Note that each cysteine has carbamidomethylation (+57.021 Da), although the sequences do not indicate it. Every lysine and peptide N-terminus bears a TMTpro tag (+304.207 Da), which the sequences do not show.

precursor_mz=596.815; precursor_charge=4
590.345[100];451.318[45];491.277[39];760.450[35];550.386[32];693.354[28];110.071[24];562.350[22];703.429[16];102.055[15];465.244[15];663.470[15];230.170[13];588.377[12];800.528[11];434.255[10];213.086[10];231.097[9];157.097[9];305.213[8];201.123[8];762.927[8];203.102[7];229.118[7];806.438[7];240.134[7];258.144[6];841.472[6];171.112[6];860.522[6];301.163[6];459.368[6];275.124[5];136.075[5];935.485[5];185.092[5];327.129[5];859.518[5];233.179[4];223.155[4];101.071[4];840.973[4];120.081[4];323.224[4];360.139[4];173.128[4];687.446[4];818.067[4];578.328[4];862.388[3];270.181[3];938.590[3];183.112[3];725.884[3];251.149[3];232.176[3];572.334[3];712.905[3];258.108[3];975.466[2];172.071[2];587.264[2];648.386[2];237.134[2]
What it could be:
  CIDLEPDNATTYVHK, confident, 99%
Elemental formula: C92[13C]14H168N22[15N]4O33S
Theoretical neutral mass: 2383.2339 Da
Bond coverage: 8 of 14
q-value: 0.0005
Observed mass: 2383.231 Da
Labelled peaks: 102.055 -> imm(E), 110.071 -> imm(H), 136.075 -> imm(Y), 305.213 -> whole tag, 327.129 -> int(PDN), 451.318 -> y1, 465.244 -> b1, 578.328 -> b2, 588.377 -> y2, 687.446 -> y3, 693.354 -> b3, 806.438 -> b4, 935.485 -> b5

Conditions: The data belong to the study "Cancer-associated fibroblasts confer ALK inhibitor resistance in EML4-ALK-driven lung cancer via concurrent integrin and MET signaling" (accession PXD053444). The sample was taken from Homo sapiens. Urea lysis, reduction/alkylation, Lys-C digestion, TMTpro 16-plex labelling, pooling, high-pH reversed-phase fractionation into 24 concatenated fractions; nanoLC C18 120-min gradient, Q Exactive HF-X, top-20 DDA. The sample: run type: fraction series; extract: whole proteome (no phospho-enrichment); tmt channels: vehicle (DMSO) or ALK inhibitor (AL1), monoculture or coculture with fibroblasts, 4 replicates each; fraction: 11. Fragmentation: HCD.